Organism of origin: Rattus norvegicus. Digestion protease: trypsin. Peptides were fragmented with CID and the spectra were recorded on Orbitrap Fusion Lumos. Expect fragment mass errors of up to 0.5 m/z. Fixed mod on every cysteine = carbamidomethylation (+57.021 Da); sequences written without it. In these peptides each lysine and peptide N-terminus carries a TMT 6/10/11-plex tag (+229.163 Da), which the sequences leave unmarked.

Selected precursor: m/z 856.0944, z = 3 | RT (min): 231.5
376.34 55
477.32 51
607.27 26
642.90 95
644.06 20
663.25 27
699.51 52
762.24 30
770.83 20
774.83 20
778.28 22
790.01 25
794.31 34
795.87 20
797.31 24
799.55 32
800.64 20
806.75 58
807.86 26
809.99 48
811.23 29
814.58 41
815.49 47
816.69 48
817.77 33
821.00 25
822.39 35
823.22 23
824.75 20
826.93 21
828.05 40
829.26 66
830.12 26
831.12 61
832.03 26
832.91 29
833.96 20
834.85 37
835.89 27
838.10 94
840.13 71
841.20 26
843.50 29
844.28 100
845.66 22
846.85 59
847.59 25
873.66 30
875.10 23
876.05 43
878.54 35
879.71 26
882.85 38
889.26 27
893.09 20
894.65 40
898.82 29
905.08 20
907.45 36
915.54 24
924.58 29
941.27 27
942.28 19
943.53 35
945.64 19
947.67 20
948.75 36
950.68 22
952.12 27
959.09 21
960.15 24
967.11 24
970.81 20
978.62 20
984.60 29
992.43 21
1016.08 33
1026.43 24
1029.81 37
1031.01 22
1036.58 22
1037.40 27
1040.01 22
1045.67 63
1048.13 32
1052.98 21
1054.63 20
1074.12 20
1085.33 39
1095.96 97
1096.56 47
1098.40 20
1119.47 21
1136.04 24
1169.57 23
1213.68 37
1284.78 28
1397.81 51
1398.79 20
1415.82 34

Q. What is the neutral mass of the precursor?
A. That works out to 2565.261 Da: (m/z − 1.00728) × 3.

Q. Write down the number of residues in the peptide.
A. 17 residues in total.

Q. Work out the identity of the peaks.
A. [(376.34, "y1 +K"), (477.32, "y2 +T"), (907.45, "y5 +EDW"), (1054.63, "y6 +F"), (1169.57, "y7 +D"), (1213.68, "b8"), (607.27, "b8^2"), (1284.78, "b9 +A"), (642.90, "b9^2"), (1397.81, "b10 +I"), (699.51, "b10^2"), (1045.67, "b15^2"), (1095.96, "b16^2 +T"), (1036.58, "y6-H2O or b15-H2O^2"), (1398.79, "b10 iso1")]

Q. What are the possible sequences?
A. QYYESEALAIDFEDWTK
Reliability: near certain

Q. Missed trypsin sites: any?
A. No missed cleavages.